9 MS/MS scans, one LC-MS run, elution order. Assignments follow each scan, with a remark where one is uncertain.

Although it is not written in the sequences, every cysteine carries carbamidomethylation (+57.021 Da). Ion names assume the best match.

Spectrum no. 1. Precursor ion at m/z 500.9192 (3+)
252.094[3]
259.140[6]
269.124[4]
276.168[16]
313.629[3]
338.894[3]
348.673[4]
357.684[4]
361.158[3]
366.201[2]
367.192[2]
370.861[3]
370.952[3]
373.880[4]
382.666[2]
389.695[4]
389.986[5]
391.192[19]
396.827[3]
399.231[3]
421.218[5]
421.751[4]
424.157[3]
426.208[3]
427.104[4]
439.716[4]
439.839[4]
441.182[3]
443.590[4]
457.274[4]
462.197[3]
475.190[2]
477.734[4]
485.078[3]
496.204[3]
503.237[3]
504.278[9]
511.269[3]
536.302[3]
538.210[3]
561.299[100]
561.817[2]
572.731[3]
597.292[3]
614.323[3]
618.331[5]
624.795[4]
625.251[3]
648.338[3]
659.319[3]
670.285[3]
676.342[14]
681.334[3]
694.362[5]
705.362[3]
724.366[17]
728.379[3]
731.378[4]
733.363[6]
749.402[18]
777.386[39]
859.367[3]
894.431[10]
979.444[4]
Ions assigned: [(276.168, "y2 +TR"), (391.192, "y3 +D"), (504.278, "y4 +L"), (561.299, "y5 +G"), (724.366, "y6 +Y"), (399.231, "b3 +LRE"), (676.342, "b5 +YN"), (777.386, "b6 +T"), (259.140, "y2-NH3"), (659.319, "b5-NH3"), (979.444, "b8-H2O")]
ID: LREYNTYGLDTR 99%
Modified residues: none | Organism: Caulobacter vibrioides

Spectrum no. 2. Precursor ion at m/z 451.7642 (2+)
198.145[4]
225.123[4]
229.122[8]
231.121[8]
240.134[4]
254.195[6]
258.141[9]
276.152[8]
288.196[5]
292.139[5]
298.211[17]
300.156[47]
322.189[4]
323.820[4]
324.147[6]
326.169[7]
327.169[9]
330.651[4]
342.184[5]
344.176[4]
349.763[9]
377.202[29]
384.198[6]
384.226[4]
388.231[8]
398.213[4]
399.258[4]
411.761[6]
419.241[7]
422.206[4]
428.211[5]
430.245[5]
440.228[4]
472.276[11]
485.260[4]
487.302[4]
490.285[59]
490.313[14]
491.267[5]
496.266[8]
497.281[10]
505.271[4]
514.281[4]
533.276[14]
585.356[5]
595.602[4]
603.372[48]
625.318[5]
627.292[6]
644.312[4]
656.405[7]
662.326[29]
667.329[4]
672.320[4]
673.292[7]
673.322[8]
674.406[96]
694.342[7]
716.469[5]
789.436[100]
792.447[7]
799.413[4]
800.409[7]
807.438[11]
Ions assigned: [(276.152, "y2 +EK"), (377.202, "y3 +T"), (490.285, "y4 +L"), (603.372, "y5 +I"), (674.406, "y6 +A"), (789.436, "y7 +D"), (229.122, "b2 +LD"), (300.156, "b3 +A"), (258.141, "y2-H2O"), (472.276, "y4-H2O"), (585.356, "y5-H2O"), (656.405, "y6-H2O"), (298.211, "internal AIL"), (399.258, "internal AILT")]
ID: LDAILTEK 99%
Modified residues: none | Organism: Caulobacter vibrioides

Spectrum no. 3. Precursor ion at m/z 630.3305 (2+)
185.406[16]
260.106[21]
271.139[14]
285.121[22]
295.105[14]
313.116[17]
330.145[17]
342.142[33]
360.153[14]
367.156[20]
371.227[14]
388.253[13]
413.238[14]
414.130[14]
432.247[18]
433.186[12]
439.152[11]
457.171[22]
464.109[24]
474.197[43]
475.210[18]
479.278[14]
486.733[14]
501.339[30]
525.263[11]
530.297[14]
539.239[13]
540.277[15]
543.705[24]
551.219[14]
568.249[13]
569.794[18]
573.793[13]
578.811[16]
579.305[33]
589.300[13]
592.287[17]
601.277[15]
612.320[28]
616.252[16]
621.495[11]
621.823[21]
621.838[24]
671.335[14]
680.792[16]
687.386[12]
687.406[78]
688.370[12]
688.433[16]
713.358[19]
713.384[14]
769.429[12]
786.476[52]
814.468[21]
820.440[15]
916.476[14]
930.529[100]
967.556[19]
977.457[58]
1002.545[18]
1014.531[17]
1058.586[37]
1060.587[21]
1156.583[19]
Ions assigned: [(388.253, "y3 +LQK"), (501.339, "y4 +L"), (687.406, "y6 +GE"), (786.476, "y7 +V"), (930.529, "y9 +GS"), (1058.586, "y11 +GA"), (330.145, "b4"), (474.197, "b6 +GS"), (371.227, "y3-NH3"), (313.116, "b4-NH3"), (457.171, "b6-NH3"), (621.823, "p-NH3²⁺"), (413.238, "internal GELL")]
ID: NSGAGSVGELLQK 99%
Modified residues: none | Organism: Caulobacter vibrioides

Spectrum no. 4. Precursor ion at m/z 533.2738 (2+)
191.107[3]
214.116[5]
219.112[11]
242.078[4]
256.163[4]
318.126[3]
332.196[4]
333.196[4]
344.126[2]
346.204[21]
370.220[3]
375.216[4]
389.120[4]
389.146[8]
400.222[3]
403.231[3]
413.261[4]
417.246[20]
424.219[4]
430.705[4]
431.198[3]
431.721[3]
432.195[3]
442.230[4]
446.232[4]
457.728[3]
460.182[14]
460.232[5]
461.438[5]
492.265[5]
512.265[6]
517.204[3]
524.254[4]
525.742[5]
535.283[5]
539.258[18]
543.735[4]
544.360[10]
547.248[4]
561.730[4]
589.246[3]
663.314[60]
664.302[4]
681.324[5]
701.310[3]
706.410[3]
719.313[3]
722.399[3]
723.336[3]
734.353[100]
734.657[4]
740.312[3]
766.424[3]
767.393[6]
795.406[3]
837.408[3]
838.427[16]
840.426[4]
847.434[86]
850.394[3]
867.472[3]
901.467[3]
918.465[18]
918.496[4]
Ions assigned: [(346.204, "y3 +AQK"), (417.246, "y4 +A"), (663.314, "y6 +MD"), (734.353, "y7 +A"), (847.434, "y8 +I"), (424.219, "y8²⁺"), (918.465, "y9 +A"), (219.112, "b2 +FA"), (332.196, "b3 +I"), (403.231, "b4 +A"), (400.222, "y4-NH3"), (256.163, "internal AIA"), (389.146, "internal AMDA"), (431.198, "internal IAMD")]
ID: FAIAMDAAQK 99%
Modified residues: none | Organism: Caulobacter vibrioides

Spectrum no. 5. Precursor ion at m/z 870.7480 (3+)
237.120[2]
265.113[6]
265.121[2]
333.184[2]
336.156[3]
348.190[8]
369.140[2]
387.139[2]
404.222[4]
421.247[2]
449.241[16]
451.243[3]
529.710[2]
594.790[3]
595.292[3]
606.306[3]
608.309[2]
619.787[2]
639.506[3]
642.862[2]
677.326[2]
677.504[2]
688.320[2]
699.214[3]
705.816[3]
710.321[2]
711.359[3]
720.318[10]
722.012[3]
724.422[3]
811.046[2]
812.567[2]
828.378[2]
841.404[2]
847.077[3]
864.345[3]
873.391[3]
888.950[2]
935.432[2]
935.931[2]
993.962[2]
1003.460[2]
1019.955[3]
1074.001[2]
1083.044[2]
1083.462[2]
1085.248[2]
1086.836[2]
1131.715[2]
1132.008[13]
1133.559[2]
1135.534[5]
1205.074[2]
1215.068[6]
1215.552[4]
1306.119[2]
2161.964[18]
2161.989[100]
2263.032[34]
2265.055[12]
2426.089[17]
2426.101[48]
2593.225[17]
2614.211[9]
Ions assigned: [(606.306, "y6"), (594.790, "y11²⁺"), (2161.989, "y19"), (2263.032, "y20 +T"), (1132.008, "y20²⁺"), (2426.101, "y21 +Y"), (348.190, "b3 +AIY"), (449.241, "b4 +T"), (688.320, "b6-H2O"), (993.962, "b17-H2O²⁺"), (595.292, "y11²⁺ M+1")]
ID: AIYTPCEVCAEKPTPTWSVSADK 60%

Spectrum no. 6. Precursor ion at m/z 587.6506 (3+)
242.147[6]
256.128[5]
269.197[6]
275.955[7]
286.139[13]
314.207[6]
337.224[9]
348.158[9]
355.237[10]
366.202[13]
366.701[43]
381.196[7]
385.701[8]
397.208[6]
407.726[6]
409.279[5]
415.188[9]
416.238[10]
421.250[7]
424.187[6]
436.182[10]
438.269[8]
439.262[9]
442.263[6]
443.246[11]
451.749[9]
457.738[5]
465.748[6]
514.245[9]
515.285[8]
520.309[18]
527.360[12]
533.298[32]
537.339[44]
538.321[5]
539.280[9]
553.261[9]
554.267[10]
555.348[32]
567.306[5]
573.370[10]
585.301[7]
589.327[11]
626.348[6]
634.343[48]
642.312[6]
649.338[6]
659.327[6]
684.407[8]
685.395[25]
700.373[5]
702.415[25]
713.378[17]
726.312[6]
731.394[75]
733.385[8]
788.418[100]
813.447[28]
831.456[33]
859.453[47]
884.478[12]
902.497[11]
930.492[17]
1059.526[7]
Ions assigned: [(533.298, "y5"), (634.343, "y6 +T"), (731.394, "y7 +P"), (366.202, "y7²⁺"), (788.418, "y8 +G"), (859.453, "y9 +A"), (930.492, "y10 +A"), (465.748, "y10²⁺"), (1059.526, "y11 +E"), (242.147, "b2 +QL"), (355.237, "b3 +L"), (555.348, "b5 +TV"), (702.415, "b6 +F"), (831.456, "b7 +E"), (902.497, "b8 +A"), (515.285, "y5-H2O"), (713.378, "y7-H2O"), (385.701, "y8-H2O²⁺"), (337.224, "b3-H2O"), (438.269, "b4-H2O"), (439.262, "b4-NH3"), (537.339, "b5-H2O"), (538.321, "b5-NH3"), (684.407, "b6-H2O"), (685.395, "b6-NH3"), (813.447, "b7-H2O"), (884.478, "b8-H2O"), (256.128, "internal GPT"), (286.139, "internal PTS"), (314.207, "internal LTV"), (348.158, "internal FEA")]
ID: QLLTVFEAAGPTSEVAK 99%
Modified residues: none | Organism: Caulobacter vibrioides

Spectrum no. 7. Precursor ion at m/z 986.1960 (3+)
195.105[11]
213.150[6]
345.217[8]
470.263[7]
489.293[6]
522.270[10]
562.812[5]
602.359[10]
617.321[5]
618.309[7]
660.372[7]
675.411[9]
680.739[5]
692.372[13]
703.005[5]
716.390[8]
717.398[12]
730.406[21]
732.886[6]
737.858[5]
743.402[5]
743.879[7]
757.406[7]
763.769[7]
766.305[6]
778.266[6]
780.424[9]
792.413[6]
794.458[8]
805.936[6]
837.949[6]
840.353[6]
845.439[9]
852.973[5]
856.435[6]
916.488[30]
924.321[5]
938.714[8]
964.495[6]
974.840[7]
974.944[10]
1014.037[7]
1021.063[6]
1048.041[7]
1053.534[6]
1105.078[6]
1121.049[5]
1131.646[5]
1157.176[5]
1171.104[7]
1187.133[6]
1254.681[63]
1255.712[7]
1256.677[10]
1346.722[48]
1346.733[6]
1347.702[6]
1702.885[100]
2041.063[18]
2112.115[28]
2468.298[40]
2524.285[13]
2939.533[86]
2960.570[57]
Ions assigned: [(602.359, "y6"), (845.439, "y8 +EN"), (916.488, "y9 +A"), (1254.681, "y12 +PQL"), (692.372, "y13²⁺ +E"), (805.936, "y15²⁺ +LN"), (1187.133, "y22²⁺"), (780.424, "b8"), (617.321, "b12²⁺"), (1346.722, "b13 +I"), (730.406, "b14²⁺ +L"), (1702.885, "b16 +NE"), (964.495, "b18²⁺ +PQ"), (2041.063, "b19 +L"), (1021.063, "b19²⁺"), (2112.115, "b20 +A"), (2468.298, "b23 +ENI"), (1048.041, "b20-NH3²⁺"), (1347.702, "b26-NH3²⁺"), (470.263, "internal ILNE")]
ID: TDAPAKPVPPCVILNEPQLAENIGSVAR 90%
Modified residues: only the fixed ones | Organism: Caulobacter vibrioides

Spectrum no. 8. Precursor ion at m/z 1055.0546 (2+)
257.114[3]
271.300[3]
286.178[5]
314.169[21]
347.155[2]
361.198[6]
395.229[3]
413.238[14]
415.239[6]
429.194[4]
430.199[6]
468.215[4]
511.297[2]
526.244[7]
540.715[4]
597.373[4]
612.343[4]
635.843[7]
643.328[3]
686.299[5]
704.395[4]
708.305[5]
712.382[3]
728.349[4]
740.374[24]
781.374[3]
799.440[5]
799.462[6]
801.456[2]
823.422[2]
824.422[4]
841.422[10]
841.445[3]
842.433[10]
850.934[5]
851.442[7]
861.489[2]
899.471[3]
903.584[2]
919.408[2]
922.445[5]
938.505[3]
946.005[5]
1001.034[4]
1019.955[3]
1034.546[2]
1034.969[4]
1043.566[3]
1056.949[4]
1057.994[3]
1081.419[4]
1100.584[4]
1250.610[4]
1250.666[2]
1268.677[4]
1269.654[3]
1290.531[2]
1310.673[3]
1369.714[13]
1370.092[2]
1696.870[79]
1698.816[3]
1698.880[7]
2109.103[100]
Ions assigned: [(361.198, "y2 +WR"), (799.440, "y6"), (1043.566, "y8 +PF"), (1100.584, "y9 +G"), (1268.677, "y11 +PA"), (1369.714, "y12 +T"), (1696.870, "y15 +PTE"), (314.169, "b3 +AEI"), (413.238, "b4 +V"), (740.374, "b7 +PTE"), (841.422, "b8 +T"), (1310.673, "b13"), (1250.666, "y11-H2O"), (946.005, "y17-H2O²⁺"), (395.229, "b4-H2O"), (823.422, "b8-H2O"), (286.178, "a3"), (712.382, "a7"), (2109.103, "p"), (429.194, "internal PTET"), (842.433, "b8 M+1")]
ID: AEIVPTETPAGPFPLEVWR 90%
Modified residues: none | Organism: Caulobacter vibrioides

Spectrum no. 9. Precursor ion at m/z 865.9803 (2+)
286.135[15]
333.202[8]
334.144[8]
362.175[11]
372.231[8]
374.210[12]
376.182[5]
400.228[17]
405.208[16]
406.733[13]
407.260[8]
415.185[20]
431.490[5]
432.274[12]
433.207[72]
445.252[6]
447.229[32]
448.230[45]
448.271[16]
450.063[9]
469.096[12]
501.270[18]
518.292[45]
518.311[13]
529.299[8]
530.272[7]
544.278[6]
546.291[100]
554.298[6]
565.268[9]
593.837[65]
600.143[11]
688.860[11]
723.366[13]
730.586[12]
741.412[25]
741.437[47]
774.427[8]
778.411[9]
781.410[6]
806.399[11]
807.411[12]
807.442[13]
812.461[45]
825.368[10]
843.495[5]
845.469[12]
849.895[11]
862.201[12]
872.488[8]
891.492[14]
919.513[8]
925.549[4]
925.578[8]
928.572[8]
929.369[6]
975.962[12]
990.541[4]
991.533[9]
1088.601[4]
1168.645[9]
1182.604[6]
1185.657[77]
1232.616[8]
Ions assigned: [(741.437, "y6"), (812.461, "y7 +A"), (406.733, "y7²⁺"), (925.549, "y8 +L"), (1088.601, "y9 +Y"), (1185.657, "y10 +P"), (447.229, "b4"), (546.291, "b5 +V"), (806.399, "b7 +PY"), (990.541, "b9 +LA"), (1168.645, "y10-NH3"), (518.292, "a5"), (778.411, "a7")]
ID: ALFDVPYLAPEVQLR 90%
Modified residues: none | Organism: Caulobacter vibrioides

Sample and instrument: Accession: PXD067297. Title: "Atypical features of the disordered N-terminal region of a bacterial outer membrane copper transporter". The sample comes from Caulobacter vibrioides NA1000. Protease for the digest: trypsin. MS used: timsTOF Pro.